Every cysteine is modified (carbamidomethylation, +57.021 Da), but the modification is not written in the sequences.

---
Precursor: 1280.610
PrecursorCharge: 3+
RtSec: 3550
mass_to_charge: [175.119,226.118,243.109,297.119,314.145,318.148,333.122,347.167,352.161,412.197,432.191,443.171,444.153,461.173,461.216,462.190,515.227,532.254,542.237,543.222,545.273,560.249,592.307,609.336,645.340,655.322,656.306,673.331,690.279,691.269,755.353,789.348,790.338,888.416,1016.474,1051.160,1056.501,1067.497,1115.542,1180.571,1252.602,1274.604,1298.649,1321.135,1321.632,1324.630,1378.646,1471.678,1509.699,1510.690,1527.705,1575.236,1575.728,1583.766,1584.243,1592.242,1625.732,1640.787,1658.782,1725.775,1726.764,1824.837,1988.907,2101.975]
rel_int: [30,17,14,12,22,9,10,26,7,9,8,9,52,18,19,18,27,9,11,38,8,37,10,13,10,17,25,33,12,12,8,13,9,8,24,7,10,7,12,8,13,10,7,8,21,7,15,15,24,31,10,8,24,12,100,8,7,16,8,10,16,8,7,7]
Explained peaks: 175.119 (y1 +R), 347.167 (y3 +GD), 690.279 (y6 +NDN), 789.348 (y7 +V), 888.416 (y8 +V), 1016.474 (y9 +Q), 1115.542 (y10 +V), 1252.602 (y11 +H), 1509.699 (y14 +GEA), 755.353 (y14^2), 1725.775 (y16 +TD), 1824.837 (y17 +V), 1321.632 (y25^2), 1378.646 (y26^2 +N), 1471.678 (y27^2 +W), 1584.243 (y29^2 +PQ), 1640.787 (y30^2 +L), 243.109 (b2 +QN), 314.145 (b3 +A), 560.249 (b5 +M(+15.99)V), 673.331 (b6 +L), 1575.236 (y29-H2O^2), 1575.728 (y29-NH3^2), 297.119 (b3-NH3), 443.171 (b4-H2O), 444.153 (b4-NH3), 542.237 (b5-H2O), 543.222 (b5-NH3), 609.336 (b6-CH4SO), 655.322 (b6-H2O), 656.306 (b6-NH3), 1067.497 (b9-NH3), 532.254 (a5), 645.340 (a6), 1274.604 (prec-H2O^3), 226.118 (int PQ), 318.148 (int AM(+15.99)V), 333.122 (int NAM(+15.99)), 412.197 (int PQW), 432.191 (int NAM(+15.99)V), 1510.690 (y14+i), 1726.764 (y16+i)
Call: QNAM(+15.99)VLPQWNANAN(+0.98)AVLYVTDGEAHVQVVNDNGDR, 20%; QNAM(+15.99)VLPQWNAN(+0.98)ANAVLYVTDGEAHVQVVNDNGDR, 20%; QNAM(+15.99)VLPQWN(+0.98)ANANAVLYVTDGEAHVQVVNDNGDR, 15%
The peaks do not settle the modification site.

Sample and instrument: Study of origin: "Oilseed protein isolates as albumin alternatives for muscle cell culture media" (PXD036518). The sample: organism: Brassica napus; material: rapeseed protein isolate; extract: alkaline extraction, acid precipitation, soluble at pH 7.2, ultrafiltration 3 kDa. Digestion of the proteins employed trypsin. Which instrument and fragmentation? Orbitrap Exploris 480 and HCD.